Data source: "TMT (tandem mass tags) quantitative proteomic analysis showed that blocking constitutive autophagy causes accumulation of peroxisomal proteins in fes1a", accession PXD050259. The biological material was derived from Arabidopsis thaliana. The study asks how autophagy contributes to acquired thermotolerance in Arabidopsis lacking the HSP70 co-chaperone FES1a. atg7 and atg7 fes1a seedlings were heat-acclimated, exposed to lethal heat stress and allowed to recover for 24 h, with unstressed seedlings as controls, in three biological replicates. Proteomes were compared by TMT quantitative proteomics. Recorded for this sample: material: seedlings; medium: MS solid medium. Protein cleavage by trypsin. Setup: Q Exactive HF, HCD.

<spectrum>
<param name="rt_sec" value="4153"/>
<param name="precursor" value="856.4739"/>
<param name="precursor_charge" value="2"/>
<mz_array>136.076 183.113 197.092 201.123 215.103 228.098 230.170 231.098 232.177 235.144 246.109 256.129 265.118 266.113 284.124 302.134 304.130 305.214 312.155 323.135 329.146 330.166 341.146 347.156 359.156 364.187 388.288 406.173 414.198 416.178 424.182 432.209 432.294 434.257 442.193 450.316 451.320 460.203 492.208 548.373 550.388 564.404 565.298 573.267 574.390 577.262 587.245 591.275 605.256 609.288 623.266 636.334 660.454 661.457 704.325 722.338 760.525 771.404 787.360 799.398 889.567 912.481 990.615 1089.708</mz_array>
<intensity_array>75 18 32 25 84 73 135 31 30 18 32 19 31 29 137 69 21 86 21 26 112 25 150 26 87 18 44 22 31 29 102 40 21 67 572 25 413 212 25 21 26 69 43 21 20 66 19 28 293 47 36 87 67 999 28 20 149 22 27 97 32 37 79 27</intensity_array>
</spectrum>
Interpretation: [Acetyl]-ATSGTYVTEVPLK[TMTpro]
ID confidence: 0.99
Modifications: acetylation on the N-terminus and a TMTpro tag on K13 | Molecular formula: C71[13C]7H127N15[15N]2O25 | Calculated mass: 1710.9365 Da | Precursor mass error: -1.9 ppm | Explained intensity: 74% | Residues whose order the peaks leave open: A1-T2
Labelled peaks: 136.076 [immonium Y], 183.113 [internal-VT-H2O], 197.092 [b2-H2O], 201.123 [internal-VT], 215.103 [b2], 228.098 [internal-TSG-H2O], 231.098 [internal-TE], 246.109 [internal-TSG], 265.118 [internal-TY], 284.124 [b3-H2O], 302.134 [b3], 305.214 [tag ion], 312.155 [internal-VTE-H2O], 330.166 [internal-VTE], 341.146 [b4-H2O], 347.156 [internal-TSGT], 359.156 [b4], 364.187 [internal-TYV], 432.209 [a5], 442.193 [b5-H2O], 451.320 [y1], 460.203 [b5], 564.404 [y2], 605.256 [b6-H2O], 623.266 [b6], 661.457 [y3], 704.325 [b7-H2O], 722.338 [b7], 760.525 [y4], 889.567 [y5], 990.615 [y6]